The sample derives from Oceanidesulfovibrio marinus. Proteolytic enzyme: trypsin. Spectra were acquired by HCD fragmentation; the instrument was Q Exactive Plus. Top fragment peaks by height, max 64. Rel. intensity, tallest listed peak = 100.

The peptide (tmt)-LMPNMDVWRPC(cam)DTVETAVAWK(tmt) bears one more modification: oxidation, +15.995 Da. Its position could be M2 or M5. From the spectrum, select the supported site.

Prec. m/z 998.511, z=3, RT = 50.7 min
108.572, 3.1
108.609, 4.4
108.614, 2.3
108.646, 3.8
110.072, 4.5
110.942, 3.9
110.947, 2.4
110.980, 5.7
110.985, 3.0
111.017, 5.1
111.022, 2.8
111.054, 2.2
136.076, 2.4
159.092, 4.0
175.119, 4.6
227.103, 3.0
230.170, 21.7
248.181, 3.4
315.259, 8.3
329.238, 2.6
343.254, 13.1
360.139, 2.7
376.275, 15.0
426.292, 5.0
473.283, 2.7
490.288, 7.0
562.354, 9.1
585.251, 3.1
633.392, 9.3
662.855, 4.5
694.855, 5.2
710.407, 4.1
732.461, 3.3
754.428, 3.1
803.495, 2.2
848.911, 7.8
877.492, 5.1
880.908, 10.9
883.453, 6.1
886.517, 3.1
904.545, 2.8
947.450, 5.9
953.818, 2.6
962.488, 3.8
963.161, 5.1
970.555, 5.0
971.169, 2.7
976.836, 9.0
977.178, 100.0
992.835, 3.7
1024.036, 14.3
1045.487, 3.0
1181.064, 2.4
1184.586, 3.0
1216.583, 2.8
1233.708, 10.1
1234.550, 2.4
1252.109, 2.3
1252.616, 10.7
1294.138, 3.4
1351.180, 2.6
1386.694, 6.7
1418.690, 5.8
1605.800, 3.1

Evidence: b2 at 490.288 and y19 2+ at 1252.616. Fits M2. Does not fit M5. M2 bears the modification, and the peptide is (tmt)-LM(ox)PNMDVWRPC(cam)DTVETAVAWK(tmt).

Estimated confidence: high
Fragment annotation: [(376.275, "y1"), (562.354, "y2"), (633.392, "y3"), (732.461, "y4"), (803.495, "y5"), (904.545, "y6"), (1233.708, "y9"), (1605.800, "y12"), (1024.036, "y15 2+"), (1252.616, "y19 2+"), (343.254, "b1"), (490.288, "b2"), (947.450, "b6"), (694.855, "b9 2+"), (880.908, "b12 2+"), (1045.487, "b15 2+"), (1181.064, "b18 2+"), (1216.583, "b19 2+"), (426.292, "b2-CH4SO"), (883.453, "b6-CH4SO"), (315.259, "a1"), (977.178, "parent-CH4SO 3+"), (992.835, "parent-NH3 3+"), (159.092, "Imm-W"), (230.170, "whole tag")]